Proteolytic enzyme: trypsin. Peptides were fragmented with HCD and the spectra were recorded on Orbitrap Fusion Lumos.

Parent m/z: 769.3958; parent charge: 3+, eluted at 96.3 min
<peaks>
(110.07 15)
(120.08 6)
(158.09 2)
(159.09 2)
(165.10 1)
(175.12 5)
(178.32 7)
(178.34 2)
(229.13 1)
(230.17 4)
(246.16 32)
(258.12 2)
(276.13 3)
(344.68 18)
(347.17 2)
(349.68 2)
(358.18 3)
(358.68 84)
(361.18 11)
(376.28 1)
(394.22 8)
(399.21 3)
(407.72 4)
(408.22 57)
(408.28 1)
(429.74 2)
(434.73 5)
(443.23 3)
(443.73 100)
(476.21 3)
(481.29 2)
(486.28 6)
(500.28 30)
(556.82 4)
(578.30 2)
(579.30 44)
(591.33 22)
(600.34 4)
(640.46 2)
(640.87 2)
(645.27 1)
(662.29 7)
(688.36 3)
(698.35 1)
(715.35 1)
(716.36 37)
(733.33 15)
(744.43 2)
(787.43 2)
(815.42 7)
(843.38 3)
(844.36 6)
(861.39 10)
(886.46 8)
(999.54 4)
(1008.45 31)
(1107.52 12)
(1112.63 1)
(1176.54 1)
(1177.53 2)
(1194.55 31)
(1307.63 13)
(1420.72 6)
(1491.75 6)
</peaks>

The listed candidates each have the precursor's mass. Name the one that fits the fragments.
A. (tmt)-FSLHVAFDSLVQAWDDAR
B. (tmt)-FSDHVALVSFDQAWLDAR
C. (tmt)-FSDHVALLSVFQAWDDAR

Option C. Number of matched b and y ions: 8 for A, 15 for B and 26 for C.

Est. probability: 99%
Assignments: 175.12 = y1, 246.16 = y2, 361.18 = y3, 476.21 = y4, 662.29 = y5, 733.33 = y6, 861.39 = y7, 1008.45 = y8, 1107.52 = y9, 1194.55 = y10, 1307.63 = y11, 1420.72 = y12, 1491.75 = y13, 579.30 = b3, 716.36 = b4, 358.68 = b4++, 815.42 = b5, 408.22 = b5++, 886.46 = b6, 443.73 = b6++, 999.54 = b7, 500.28 = b7++, 1112.63 = b8, 556.82 = b8++, 600.34 = b9++, 787.43 = b12++, 158.09 = y1-NH3, 229.13 = y2-NH3, 645.27 = y5-NH3, 843.38 = y7-H2O, 844.36 = y7-NH3, 1176.54 = y10-H2O, 1177.53 = y10-NH3, 698.35 = b4-H2O, 349.68 = b4-H2O++, 399.21 = b5-H2O++, 434.73 = b6-H2O++, 591.33 = b9-H2O++, 640.87 = b10-H2O++, 688.36 = a4, 258.12 = internal AW, 276.13 = internal FQ, 347.17 = internal FQA, 110.07 = imm. H, 120.08 = imm. F, 159.09 = imm. W, 230.17 = intact tag